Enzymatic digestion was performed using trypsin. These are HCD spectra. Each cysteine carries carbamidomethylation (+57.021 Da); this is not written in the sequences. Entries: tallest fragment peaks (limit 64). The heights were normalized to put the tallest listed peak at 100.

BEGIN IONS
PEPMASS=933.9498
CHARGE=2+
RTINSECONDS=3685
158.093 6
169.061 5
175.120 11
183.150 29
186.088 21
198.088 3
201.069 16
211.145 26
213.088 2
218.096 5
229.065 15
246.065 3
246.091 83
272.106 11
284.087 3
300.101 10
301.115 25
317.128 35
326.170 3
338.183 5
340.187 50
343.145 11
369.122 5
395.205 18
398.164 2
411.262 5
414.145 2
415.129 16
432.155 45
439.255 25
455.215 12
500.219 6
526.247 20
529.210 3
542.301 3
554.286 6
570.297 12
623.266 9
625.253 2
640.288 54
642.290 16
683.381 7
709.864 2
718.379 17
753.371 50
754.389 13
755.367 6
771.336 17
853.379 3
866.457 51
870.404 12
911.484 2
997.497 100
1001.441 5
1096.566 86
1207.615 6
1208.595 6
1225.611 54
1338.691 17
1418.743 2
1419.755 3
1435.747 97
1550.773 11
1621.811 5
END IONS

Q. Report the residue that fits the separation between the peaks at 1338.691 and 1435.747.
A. Spacing 97.056 -> proline (P), residue mass 97.053.

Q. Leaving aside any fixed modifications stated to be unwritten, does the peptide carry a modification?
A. No, nothing to report.

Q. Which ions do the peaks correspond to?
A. 175.120 is y1 +R; 338.183 is y2 +Y; 395.205 is y3 +G; 526.247 is y4 +M; 640.288 is y5 +N; 753.371 is y6 +L; 866.457 is y7 +L; 997.497 is y8 +M; 1096.566 is y9 +V; 1225.611 is y10 +E; 1338.691 is y11 +L; 1435.747 is y12 +P; 718.379 is y12^2; 1550.773 is y13 +D; 1621.811 is y14 +A; 246.091 is b2 +MN; 317.128 is b3 +A; 432.155 is b4 +D; 529.210 is b5 +P; 642.290 is b6 +L; 771.336 is b7 +E; 870.404 is b8 +V; 1001.441 is b9 +M; 158.093 is y1-NH3; 623.266 is y5-NH3; 709.864 is y12-NH3^2; 229.065 is b2-NH3; 300.101 is b3-NH3; 414.145 is b4-H2O; 415.129 is b4-NH3; 853.379 is b8-NH3; 218.096 is a2; 183.150 is internal PL-CO; 186.088 is internal NA; 211.145 is internal PL; 213.088 is internal DP; 301.115 is internal NAD; 326.170 is internal DPL; 340.187 is internal PLE; 439.255 is internal PLEV; 455.215 is internal DPLE; 570.297 is internal PLEVM; 683.381 is internal PLEVML

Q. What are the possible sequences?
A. MNADPLEVMLLNMGYR (0.99)

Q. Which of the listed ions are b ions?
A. b2, b3, b4, b5, b6, b7, b8 and b9.

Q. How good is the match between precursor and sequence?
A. The computed m/z is 933.9492; the error is therefore +0.7 ppm.

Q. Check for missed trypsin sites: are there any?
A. Missed cleavages: none.

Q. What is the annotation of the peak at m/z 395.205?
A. It is y3 at m/z 395.205: the last 3 residues (GYR), charge 1+.